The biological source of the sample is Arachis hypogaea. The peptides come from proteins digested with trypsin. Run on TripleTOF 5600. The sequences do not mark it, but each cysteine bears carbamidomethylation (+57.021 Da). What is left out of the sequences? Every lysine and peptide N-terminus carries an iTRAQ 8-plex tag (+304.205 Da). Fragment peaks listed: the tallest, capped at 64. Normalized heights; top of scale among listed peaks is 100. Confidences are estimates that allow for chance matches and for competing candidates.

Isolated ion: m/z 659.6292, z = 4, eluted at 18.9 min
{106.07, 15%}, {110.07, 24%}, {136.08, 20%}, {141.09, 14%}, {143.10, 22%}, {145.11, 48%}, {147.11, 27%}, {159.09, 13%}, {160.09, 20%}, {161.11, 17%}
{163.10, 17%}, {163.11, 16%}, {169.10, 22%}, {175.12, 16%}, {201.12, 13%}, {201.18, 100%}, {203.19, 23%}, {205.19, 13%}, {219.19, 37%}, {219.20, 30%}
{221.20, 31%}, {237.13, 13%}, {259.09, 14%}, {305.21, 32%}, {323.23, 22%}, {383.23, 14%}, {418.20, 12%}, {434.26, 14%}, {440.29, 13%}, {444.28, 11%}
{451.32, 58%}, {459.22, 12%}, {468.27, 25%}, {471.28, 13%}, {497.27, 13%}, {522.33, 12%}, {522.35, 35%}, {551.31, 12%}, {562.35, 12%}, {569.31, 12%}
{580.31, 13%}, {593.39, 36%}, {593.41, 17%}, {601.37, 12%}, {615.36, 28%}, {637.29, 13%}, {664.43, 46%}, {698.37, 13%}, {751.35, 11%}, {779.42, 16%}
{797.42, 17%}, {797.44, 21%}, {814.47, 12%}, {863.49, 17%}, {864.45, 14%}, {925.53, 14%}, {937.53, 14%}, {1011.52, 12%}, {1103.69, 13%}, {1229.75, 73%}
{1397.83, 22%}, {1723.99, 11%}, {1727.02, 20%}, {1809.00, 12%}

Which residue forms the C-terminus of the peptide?
Lysine [K].

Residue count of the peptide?
16 amino acid residues.

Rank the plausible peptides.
{"YTEVKPALTNM(ox)VAAAK": "99%"}

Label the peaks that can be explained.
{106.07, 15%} [unknown], {110.07, 24%} [unknown], {136.08, 20%} [Y immonium], {141.09, 14%} [unknown], {143.10, 22%} [unknown], {145.11, 48%} [unknown], {147.11, 27%} [unknown], {159.09, 13%} [unknown], {160.09, 20%} [unknown], {161.11, 17%} [unknown]
{163.10, 17%} [unknown], {163.11, 16%} [unknown], {169.10, 22%} [unknown], {175.12, 16%} [unknown], {201.12, 13%} [unknown], {201.18, 100%} [unknown], {203.19, 23%} [unknown], {205.19, 13%} [unknown], {219.19, 37%} [unknown], {219.20, 30%} [unknown]
{221.20, 31%} [unknown], {237.13, 13%} [unknown], {259.09, 14%} [unknown], {305.21, 32%} [intact tag], {323.23, 22%} [unknown], {383.23, 14%} [int. PALT], {418.20, 12%} [unknown], {434.26, 14%} [unknown], {440.29, 13%} [a1], {444.28, 11%} [unknown]
{451.32, 58%} [y1], {459.22, 12%} [unknown], {468.27, 25%} [b1], {471.28, 13%} [unknown], {497.27, 13%} [unknown], {522.33, 12%} [unknown], {522.35, 35%} [y2], {551.31, 12%} [b2-H2O], {562.35, 12%} [unknown], {569.31, 12%} [b2]
{580.31, 13%} [unknown], {593.39, 36%} [y3], {593.41, 17%} [unknown], {601.37, 12%} [unknown], {615.36, 28%} [unknown], {637.29, 13%} [unknown], {664.43, 46%} [y4], {698.37, 13%} [b3], {751.35, 11%} [unknown], {779.42, 16%} [b4-H2O]
{797.42, 17%} [unknown], {797.44, 21%} [b4], {814.47, 12%} [unknown], {863.49, 17%} [b10 2+], {864.45, 14%} [unknown], {925.53, 14%} [unknown], {937.53, 14%} [unknown], {1011.52, 12%} [unknown], {1103.69, 13%} [unknown], {1229.75, 73%} [b5]
{1397.83, 22%} [b7], {1723.99, 11%} [unknown], {1727.02, 20%} [unknown], {1809.00, 12%} [unknown]

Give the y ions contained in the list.
y1, y2, y3 and y4.

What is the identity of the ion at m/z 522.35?
m/z 522.35 is assigned as y2, that is, the last 2 residues (AK), charge 1+.

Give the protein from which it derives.
5-methyltetrahydropteroyltriglutamate--homocysteine S-methyltransferase (Ahy_B06g084100, A0A444YR86), residues 778 to 793 (shared; other genes: 1).

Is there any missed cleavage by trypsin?
Zero.